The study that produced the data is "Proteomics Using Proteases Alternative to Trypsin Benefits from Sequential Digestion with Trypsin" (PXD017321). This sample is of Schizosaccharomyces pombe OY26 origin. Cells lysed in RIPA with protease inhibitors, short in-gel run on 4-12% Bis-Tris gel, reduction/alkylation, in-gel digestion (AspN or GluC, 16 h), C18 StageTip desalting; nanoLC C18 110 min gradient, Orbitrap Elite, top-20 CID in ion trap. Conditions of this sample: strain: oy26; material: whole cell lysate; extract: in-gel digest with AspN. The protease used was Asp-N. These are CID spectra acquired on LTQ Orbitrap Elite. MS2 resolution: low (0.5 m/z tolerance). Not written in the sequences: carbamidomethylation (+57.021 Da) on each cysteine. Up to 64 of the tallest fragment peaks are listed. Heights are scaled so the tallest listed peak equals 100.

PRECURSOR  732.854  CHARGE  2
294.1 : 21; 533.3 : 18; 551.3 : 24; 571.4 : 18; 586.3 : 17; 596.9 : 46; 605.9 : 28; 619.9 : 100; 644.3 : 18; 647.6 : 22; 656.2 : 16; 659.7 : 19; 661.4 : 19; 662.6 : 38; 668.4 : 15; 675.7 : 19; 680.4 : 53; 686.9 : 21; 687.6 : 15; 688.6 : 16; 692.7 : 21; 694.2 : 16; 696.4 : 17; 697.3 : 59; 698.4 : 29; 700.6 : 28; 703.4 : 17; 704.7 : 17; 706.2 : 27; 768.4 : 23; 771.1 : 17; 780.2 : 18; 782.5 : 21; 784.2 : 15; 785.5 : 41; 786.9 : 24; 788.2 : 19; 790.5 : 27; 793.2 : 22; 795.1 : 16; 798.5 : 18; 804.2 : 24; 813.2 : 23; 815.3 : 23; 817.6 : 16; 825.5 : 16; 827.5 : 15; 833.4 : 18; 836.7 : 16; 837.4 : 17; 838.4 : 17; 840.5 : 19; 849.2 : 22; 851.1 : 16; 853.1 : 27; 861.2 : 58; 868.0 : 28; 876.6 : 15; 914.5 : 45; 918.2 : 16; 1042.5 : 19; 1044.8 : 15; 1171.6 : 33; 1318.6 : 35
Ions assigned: 294.1 (y2 +FQ) | 551.3 (y4 +QE) | 680.4 (y5 +E) | 571.4 (b5) | 785.5 (b7 +TL) | 914.5 (b8 +E) | 1042.5 (b9 +Q) | 1171.6 (b10 +E) | 1318.6 (b11 +F) | 768.4 (b7-NH3)
Likeliest peptide: DVNKNTLEQEFQ (very strong, 99%)
Modified residues: none
Chemical formula: C62H97N17O24
Calculated monoisotopic mass: 1463.6892 Da
Protein's organism: Schizosaccharomyces pombe
Neutral mass: 1463.693 Da